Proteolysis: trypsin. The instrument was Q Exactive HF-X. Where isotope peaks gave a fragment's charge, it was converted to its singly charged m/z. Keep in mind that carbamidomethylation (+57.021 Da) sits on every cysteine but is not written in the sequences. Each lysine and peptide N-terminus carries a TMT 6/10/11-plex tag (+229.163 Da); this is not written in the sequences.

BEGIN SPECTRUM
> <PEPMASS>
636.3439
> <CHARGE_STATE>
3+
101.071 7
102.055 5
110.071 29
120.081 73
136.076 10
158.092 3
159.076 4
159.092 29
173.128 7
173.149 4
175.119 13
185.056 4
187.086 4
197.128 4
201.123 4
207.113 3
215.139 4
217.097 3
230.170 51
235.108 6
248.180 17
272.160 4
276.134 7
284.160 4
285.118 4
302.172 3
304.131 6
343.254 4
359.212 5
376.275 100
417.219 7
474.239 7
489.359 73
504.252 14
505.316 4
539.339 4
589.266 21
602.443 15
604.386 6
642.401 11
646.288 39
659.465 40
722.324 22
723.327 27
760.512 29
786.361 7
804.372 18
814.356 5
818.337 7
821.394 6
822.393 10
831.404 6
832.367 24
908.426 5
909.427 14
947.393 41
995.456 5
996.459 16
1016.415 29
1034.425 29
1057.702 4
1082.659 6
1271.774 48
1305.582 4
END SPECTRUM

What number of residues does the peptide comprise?
13 residues in total.

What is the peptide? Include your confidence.
EDDGWDSLTGLLK (99%)

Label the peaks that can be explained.
immonium E (102.055), int. TG (159.076), immonium W (159.092), int. SL-CO (173.128), int. LT-H2O (197.128), int. SL (201.123), int. LT (215.139), intact tag (230.170), int. LTG (272.160), int. SLT-H2O (284.160), int. SLT (302.172), b1 (359.212), y1 (376.275), b2 (474.239), y2 (489.359), b3 (589.266), y3 (602.443), b4 (646.288), y4 (659.465), y5 (760.512), a5 (804.372), b5-H2O (814.356), b5 (832.367), b6 (947.393), b7-H2O (1016.415), b7 (1034.425), b10 (1305.582)

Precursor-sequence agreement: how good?
Error +0.5 ppm vs. calculated m/z 636.3436.